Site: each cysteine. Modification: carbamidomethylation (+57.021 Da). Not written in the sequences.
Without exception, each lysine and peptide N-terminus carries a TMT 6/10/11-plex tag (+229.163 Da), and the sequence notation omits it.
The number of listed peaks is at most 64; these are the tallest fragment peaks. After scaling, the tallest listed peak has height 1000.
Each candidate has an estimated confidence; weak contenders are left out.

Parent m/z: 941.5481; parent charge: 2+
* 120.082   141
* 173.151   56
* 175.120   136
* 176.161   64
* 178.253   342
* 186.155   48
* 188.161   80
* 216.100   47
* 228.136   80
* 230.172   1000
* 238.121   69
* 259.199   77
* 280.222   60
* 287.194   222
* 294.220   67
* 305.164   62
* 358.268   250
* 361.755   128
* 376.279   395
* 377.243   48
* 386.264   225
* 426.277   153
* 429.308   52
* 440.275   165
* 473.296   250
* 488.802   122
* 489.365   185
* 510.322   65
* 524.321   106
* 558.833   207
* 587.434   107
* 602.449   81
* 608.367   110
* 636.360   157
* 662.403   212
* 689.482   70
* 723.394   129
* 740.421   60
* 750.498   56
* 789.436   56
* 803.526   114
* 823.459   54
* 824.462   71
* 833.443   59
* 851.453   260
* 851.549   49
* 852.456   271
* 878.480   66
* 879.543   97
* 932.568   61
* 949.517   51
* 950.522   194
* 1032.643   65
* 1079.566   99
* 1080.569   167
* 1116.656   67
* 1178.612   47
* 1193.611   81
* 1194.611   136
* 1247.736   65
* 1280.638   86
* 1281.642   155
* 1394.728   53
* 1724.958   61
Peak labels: y1 (376.28), y2 (489.37), y3 (602.45), y4 (689.48), y5 (803.53), y6 (932.57), b1 (287.19), b2 (386.26), b3 (473.30), b4 (636.36), b5 (723.39), b6 (851.45), b7 (950.52), b8 (1079.57), b9 (1193.61), b10 (1280.64), b6-H2O (833.44), a1 (259.20), a2 (358.27), a4 (608.37), a6 (823.46), cleaved tag (230.17), b6 M+1 (852.46)
Candidate: GVSYSQVENSLLK (99%)
Formula: C78[13C]8H142N18[15N]2O26
Explained intensity: 53%
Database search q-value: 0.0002
Protein's organism: Desulfitobacterium hafniense
Stretches of unproven order: none

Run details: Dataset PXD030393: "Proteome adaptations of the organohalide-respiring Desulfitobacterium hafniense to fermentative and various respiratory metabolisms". The sample analysed here came from Desulfitobacterium hafniense DCB-2. The sample: strain: DCB-2; material: cells; extract: OFF-Gel peptide fraction; fraction: 07. Proteins were proteolysed with trypsin. MS2 spectra: HCD, acquired on Orbitrap Fusion Lumos.